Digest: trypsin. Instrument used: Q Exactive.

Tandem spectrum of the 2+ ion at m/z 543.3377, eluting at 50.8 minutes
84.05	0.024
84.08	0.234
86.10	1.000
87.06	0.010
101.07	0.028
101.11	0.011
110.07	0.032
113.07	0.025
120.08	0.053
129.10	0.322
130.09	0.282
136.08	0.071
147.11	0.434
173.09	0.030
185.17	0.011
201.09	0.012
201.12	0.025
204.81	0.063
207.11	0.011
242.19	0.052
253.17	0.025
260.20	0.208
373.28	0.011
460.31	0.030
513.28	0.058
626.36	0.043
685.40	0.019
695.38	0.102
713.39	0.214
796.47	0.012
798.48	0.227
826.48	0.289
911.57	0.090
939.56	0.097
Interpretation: LRNEISILK [confident]
Chemical formula: C48H88N14O14 | Theoretical neutral mass: 1084.6604 Da | Mass error: +0.4 ppm | Bond coverage: 5 of 8 | Neutral mass: 1084.661 Da | Order not shown by the fragments: L1-E4
Peak annotations: 147.11 [y1] | 260.20 [y2] | 373.28 [y3] | 460.31 [y4] | 513.28 [b4] | 626.36 [b5] | 713.39 [b6] | 826.48 [b7] | 939.56 [b8] | 129.10 [y1-H2O] | 130.09 [y1-NH3] | 242.19 [y2-H2O] | 253.17 [b2-NH3] | 695.38 [b6-H2O] | 685.40 [a6] | 798.48 [a7] | 911.57 [a8] | 201.12 [internal-IS] | 84.05 [imm(E-H2O)] | 84.08 [imm(K-NH3)] | 86.10 [imm(L/I)] | 87.06 [imm(N)] | 101.11 [imm(K)]